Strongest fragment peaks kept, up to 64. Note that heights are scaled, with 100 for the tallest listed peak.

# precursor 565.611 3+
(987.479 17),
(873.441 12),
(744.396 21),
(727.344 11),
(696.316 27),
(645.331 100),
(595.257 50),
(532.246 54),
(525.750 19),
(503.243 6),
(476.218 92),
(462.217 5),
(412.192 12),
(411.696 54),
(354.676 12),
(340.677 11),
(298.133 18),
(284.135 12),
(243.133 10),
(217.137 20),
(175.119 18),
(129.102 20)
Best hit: DGREHLNEVIENNR - firm, 99%
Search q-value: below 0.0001
Order not shown by the fragments: D1-H5, E11-N13
Explained peaks:
175.119  y1
243.133  internal-IE
298.133  b5 2+
354.676  b6 2+
411.696  b7 2+
476.218  b8 2+
525.750  b9 2+
532.246  y4
595.257  b5
645.331  y5
744.396  y6
873.441  y7
987.479  y8

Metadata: Species sampled: Pseudomonas putida KT2440. Conditions of this sample: strain: PaW85 (KT2440 isogenic); material: whole cells; genotype: rluA deletion; medium: M9 glucose + casamino acids; time: mid-log phase. The enzyme used for digestion was trypsin. Spectrometer: LTQ Orbitrap XL.